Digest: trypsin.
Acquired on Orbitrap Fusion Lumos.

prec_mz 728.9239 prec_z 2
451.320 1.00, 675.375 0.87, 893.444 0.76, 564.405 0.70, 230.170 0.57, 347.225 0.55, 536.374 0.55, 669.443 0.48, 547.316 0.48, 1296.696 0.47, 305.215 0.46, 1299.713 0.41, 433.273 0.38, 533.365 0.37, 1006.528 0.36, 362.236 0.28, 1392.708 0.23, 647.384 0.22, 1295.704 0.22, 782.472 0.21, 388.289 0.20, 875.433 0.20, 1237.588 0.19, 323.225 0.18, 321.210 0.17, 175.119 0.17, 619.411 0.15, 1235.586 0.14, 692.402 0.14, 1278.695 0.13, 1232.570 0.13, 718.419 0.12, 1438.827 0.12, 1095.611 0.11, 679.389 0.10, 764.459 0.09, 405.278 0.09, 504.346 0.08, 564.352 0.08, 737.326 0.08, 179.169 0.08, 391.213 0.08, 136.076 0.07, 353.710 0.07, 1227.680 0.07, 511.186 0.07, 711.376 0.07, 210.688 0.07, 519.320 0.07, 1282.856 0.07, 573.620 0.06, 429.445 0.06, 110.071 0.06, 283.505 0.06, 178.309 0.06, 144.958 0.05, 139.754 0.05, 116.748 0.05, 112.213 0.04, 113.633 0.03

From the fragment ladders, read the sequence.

The precursor is at m/z 728.9239, its charge is 2+, and its neutral mass is 1455.833 Da.

In the y series, reading runs from the C-terminus and begins at water plus a proton (19.018):
y1 451.320: +432.302 = K(+304.21)
y2 564.405: +113.085 = L/I
y? 782.472: +218.067 = possibly A + M(+15.99), or M + S
y? 1095.611: +313.139 = an unassigned stretch
Step from the final y ion to the whole peptide (MH+): 361.23 = G with the terminal +304.21

b ladder as read from the N-terminus, with a proton (1.007) as the base:
b1 362.236: +361.229 = G with the terminal +304.21
b2 433.273: +71.037 = A
b3 547.316: +114.043 = N
b4 675.375: +128.059 = Q
b? 893.444: +218.069 = possibly A + M(+15.99), or M + S
b? 1006.528: +113.084 = L/I
What remains between the final b ion and the whole peptide (MH+, less water)? 432.30 = K(+304.21)

Reading, N- to C-terminus: [TMTpro]-GANQ<218.069>LK[TMTpro] (unresolved stretches are given as masses). I and L are not distinguished.

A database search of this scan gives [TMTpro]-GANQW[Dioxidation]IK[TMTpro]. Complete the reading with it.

218.069 Da is W[Dioxidation], whose residues add up to 218.069.
The whole peptide comes to 1455.833 Da, against 1455.833 measured.

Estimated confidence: 90%
Peaks accounted for: 451.320 y1 +K[TMTpro]; 564.405 y2 +I; 782.472 y3 +W[Dioxidation]; 1095.611 y6 +ANQ; 362.236 b1 +[TMTpro]-G; 433.273 b2 +A; 547.316 b3 +N; 675.375 b4 +Q; 893.444 b5 +W[Dioxidation]; 1006.528 b6 +I; 764.459 y3-H2O; 875.433 b5-H2O; 405.278 a2; 519.320 a3; 647.384 a4; 305.215 tag ion